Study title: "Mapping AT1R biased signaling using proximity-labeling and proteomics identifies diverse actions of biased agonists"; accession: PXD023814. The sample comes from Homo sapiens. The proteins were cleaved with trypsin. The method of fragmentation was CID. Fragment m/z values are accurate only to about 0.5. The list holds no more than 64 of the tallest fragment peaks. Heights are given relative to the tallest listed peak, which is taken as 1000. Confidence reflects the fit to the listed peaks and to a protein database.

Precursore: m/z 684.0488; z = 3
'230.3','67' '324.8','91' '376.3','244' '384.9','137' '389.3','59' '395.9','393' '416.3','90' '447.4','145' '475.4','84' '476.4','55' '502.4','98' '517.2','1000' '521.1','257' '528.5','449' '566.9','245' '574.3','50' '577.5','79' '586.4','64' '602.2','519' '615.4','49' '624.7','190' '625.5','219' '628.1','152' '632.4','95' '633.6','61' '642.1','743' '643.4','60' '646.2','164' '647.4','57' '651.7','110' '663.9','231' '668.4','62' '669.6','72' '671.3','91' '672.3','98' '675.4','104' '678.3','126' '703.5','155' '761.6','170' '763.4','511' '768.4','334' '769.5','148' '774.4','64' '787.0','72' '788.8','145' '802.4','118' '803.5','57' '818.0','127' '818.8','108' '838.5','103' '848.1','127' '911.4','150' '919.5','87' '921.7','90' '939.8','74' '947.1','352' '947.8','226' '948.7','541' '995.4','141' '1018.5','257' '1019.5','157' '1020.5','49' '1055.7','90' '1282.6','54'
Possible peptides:
* [TMT6plex]-WIGSETDLEPPVVK[TMT6plex] and a sodium ion in place of a proton (+21.982 Da), position not fixed by the fragments (prob. 0.90)
Taxon: Homo sapiens
Assignments:
  517.2 y7^2+
  642.1 b9^2+
  768.4 y5
  1018.5 b7
  376.3 y1
  624.7 y9^2+
  761.6 y12^2+
  1019.5 b7 iso1
  769.5 y5 iso1
  788.8 b12^2+
  384.9 y5^2+
  818.0 y13^2+
  678.3 precursor-H2O^3+
  802.4 b5
  671.3 y4
  416.3 b1
  919.5 y6
  475.4 y2
  586.4 b3
  774.4 a5
  803.5 b5 iso1
  1282.6 b9